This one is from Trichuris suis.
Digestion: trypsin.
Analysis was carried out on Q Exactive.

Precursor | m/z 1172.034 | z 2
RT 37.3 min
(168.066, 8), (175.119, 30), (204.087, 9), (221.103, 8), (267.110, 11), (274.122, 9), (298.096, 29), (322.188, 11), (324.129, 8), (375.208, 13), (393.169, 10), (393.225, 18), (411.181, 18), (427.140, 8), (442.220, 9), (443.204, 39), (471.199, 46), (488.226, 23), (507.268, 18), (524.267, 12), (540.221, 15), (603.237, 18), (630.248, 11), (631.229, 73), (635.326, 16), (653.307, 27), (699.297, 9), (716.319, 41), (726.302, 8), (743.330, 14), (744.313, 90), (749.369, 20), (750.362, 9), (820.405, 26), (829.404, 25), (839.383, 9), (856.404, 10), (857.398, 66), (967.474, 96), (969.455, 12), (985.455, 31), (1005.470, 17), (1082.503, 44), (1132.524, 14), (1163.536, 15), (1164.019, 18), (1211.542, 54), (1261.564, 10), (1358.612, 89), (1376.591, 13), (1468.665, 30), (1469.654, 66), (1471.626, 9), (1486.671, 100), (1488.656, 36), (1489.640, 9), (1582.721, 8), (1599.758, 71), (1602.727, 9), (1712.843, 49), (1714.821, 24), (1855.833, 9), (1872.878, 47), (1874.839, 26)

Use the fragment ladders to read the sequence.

The precursor at m/z 1172.034, charge 2+, has a neutral mass of 2342.053 Da.

Beginning at water plus a proton (19.018), read the y ions from the C-terminus:
y1 175.119: +156.101 = R
y2 322.188: +147.069 = F
y3 393.225: +71.037 = A
y4 507.268: +114.043 = N
y5 635.326: +128.058 = Q
y6 749.369: +114.043 = N
y7 820.405: +71.036 = A
y8 967.474: +147.069 = F
y9 1082.503: +115.029 = D
y10 1211.542: +129.039 = E
y11 1358.612: +147.070 = F
y12 1486.671: +128.059 = Q
y13 1599.758: +113.087 = L/I
y14 1712.843: +113.085 = L/I
y15 1872.878: +160.035 = C(+57.02)
What remains between the final y ion and the whole peptide (MH+)? 470.18 = a gap of unknown composition

Reading from the N-terminal end, the b series starts at a proton (1.007):
b ion 471.199: +470.192 = a gap of unknown composition
b ion 631.229: +160.030 = C(+57.02)
b ion 744.313: +113.084 = L/I
b ion 857.398: +113.085 = L/I
b ion 985.455: +128.057 = Q
b ion 1132.524: +147.069 = F
b ion 1261.564: +129.040 = E
b ion 1376.591: +115.027 = D

That gives {470.192}C(cam)LLQFEDFANQNAFR; these steps do not settle the rest. L is written for L/I.

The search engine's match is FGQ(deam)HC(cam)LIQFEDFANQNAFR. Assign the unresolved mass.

470.192 = FGQ(deam)H (calculated 470.191)
The whole peptide comes to 2342.054 Da, against 2342.053 measured.

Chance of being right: 95%
Peak labels:
1486.671 y12
967.474 y8
744.313 b6
1358.612 y11
631.229 b5
1599.758 y13
1469.654 y12-NH3
857.398 b7
1211.542 y10
1712.843 y14
1872.878 y15
471.199 b4
1082.503 y9
716.319 a6
443.204 a4
985.455 b8
1468.665 y12-H2O
175.119 y1
298.096 int HC(cam)
820.405 y7
829.404 a7
749.369 y6
603.237 a5
393.225 y3
507.268 y4
411.181 int HC(cam)L
1005.470 y16(2+)
635.326 y5
540.221 int Q(deam)HC(cam)L
1132.524 b9
1376.591 b11
524.267 int HC(cam)LI
322.188 y2
267.110 int Q(deam)H
1261.564 b10
274.122 int C(cam)L
1855.833 y15-NH3
839.383 b7-H2O
1582.721 y13-NH3
726.302 b6-H2O
324.129 int GQ(deam)H
427.140 int Q(deam)HC(cam)